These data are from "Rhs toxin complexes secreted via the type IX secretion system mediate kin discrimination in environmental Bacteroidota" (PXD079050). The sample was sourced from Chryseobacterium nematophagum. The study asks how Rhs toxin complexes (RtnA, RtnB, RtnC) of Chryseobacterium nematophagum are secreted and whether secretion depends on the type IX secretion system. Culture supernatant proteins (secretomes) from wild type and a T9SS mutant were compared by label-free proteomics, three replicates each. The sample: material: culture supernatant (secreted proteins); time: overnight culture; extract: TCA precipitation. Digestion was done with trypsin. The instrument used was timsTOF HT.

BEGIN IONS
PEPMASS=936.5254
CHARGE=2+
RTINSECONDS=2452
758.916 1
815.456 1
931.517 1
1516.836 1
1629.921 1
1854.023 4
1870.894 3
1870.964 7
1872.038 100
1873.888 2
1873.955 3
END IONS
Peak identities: 931.517 y9 | 1516.836 y14 | 758.916 y14^2 | 1629.921 y15 +I | 815.456 y15^2 | 1872.038 precursor
Sequence: EIISQLEKGQ(deam)VLEGTVK
ID confidence: uncertain
Neutral mass: 1871.036 Da